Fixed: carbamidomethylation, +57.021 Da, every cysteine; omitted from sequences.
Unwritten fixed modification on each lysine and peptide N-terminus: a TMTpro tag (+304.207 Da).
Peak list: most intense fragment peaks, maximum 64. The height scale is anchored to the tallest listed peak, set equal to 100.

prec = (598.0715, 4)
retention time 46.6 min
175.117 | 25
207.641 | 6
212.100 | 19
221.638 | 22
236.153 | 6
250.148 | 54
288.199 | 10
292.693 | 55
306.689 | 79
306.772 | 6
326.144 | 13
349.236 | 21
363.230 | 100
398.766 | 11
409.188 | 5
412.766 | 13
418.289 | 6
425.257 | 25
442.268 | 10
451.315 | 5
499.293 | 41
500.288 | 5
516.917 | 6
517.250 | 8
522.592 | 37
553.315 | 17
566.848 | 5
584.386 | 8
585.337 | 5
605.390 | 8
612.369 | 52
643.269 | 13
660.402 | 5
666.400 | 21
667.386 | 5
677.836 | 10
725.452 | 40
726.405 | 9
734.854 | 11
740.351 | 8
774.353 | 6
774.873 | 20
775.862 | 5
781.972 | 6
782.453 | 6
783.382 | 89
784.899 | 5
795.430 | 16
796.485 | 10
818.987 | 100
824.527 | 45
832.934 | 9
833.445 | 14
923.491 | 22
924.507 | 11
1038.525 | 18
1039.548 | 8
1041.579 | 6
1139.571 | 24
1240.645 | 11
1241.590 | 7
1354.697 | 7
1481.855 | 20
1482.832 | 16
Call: HGLLVPNNTTDQELQHIR
Probability: 0.99
Monoisotopic mass: 2388.2834 Da | Backbone bonds with an ion: 16 of 17 | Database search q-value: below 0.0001
Labelled peaks: 175.12 y1; 288.20 y2; 425.26 y3; 553.32 y4; 666.40 y5; 795.43 y6; 923.49 y7; 1038.53 y8; 1139.57 y9; 677.84 y11^2; 734.85 y12^2; 783.38 y13^2; 522.59 y13^3; 442.27 b1; 221.64 b1^2; 499.29 b2; 250.15 b2^2; 612.37 b3; 306.69 b3^2; 725.45 b4; 363.23 b4^2; 824.53 b5; 412.77 b5^2; 774.87 y13-NH3^2; 667.39 b10-H2O^2; 584.39 a3; 212.10 internal PN; 326.14 internal PNN

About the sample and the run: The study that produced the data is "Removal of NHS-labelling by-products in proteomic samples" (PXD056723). Species in the dataset: Homo sapiens and Bos taurus. Experimental condition: strain: Expi293; material: cell line tryptic peptides; treatment: Tris quench. The digesting enzyme was trypsin. Peptides were fragmented with HCD and the spectra were recorded on Orbitrap Ascend.